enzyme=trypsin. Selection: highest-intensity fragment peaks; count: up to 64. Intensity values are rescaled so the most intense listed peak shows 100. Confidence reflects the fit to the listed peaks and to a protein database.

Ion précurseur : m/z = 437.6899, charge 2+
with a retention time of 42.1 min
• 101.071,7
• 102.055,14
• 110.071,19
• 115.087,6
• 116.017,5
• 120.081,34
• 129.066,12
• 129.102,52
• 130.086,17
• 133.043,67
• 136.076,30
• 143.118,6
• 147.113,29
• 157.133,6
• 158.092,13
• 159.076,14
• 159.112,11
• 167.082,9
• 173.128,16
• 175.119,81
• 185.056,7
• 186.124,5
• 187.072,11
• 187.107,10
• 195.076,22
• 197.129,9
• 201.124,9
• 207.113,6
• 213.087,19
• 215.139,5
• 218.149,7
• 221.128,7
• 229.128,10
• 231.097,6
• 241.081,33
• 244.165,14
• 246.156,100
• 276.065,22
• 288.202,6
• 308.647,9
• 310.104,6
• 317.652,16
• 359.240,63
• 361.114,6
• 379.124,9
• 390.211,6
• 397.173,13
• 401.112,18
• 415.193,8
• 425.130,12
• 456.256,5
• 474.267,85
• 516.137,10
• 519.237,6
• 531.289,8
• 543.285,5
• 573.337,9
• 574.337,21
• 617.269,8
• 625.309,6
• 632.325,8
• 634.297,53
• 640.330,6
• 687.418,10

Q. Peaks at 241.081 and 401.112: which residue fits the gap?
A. The residue mass of cysteine (C) with carbamidomethylation is 160.031, which matches the gap of 160.031.

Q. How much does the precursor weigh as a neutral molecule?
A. 873.365 Da, which is the difference m/z − 1.00728 multiplied by 2.

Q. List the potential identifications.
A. [Gln->pyro-Glu]-QEC[Carbamidomethyl]DIAR
Confidence: 99%
Lower-ranked matches: none close

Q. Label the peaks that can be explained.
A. imm Q (101.071); imm E (102.055); imm C(cam) (133.043); y1-NH3+ (158.092); y1+ (175.119); a2+ (213.087); y2-NH3+ (229.128); b2+ (241.081); y2+ (246.156); int C[Carbamidomethyl]D (276.065); y5-H2O++ (308.647); y5++ (317.652); y3+ (359.240); b3+ (401.112); y4-H2O+ (456.256); y4+ (474.267); b4+ (516.137); y5-NH3+ (617.269); y5+ (634.297)

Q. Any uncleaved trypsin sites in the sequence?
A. No site was missed.

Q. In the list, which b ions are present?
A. b2, b3 and b4.

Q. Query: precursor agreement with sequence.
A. The error is +0.2 ppm, given a calculated m/z of 437.6898.